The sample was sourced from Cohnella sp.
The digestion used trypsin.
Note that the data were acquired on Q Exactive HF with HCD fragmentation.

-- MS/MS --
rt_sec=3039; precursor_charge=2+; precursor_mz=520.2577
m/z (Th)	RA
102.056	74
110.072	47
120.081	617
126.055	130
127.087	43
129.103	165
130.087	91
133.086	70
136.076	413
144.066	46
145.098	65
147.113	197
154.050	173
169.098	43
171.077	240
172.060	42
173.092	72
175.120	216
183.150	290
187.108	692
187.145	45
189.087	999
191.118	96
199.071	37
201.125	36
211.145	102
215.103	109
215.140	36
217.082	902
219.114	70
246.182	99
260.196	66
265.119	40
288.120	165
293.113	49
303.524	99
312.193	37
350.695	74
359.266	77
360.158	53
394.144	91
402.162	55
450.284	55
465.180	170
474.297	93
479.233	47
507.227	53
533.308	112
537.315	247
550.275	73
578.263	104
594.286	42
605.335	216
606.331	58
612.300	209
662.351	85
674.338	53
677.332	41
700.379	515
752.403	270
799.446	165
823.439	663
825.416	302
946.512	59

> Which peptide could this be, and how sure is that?
SEAFMDIVK
Certainty: fairly confident, 90%
Not ruled out: none

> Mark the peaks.
* 102.06 = imm. E
* 120.08 = imm. F
* 129.10 = y1-H2O
* 130.09 = y1-NH3
* 147.11 = y1
* 189.09 = a2
* 191.12 = int(AF-CO)
* 199.07 = b2-H2O
* 217.08 = b2
* 219.11 = int(AF)
* 246.18 = y2
* 288.12 = b3
* 359.27 = y3
* 360.16 = int(MDI)
* 394.14 = int(FMD)
* 465.18 = int(AFMD)
* 474.30 = y4
* 507.23 = int(FMDI)
* 605.34 = y5
* 752.40 = y6
* 823.44 = y7

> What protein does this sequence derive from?
Fumarate hydratase class II (fumC, A0ABT6TTG7, Cohnella hashimotonis), residues 173 to 181.

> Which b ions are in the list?
b2 and b3.

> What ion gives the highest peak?
The m/z 189.087 peak is a2, meaning the first 2 residues (SE), charge 1+, minus CO.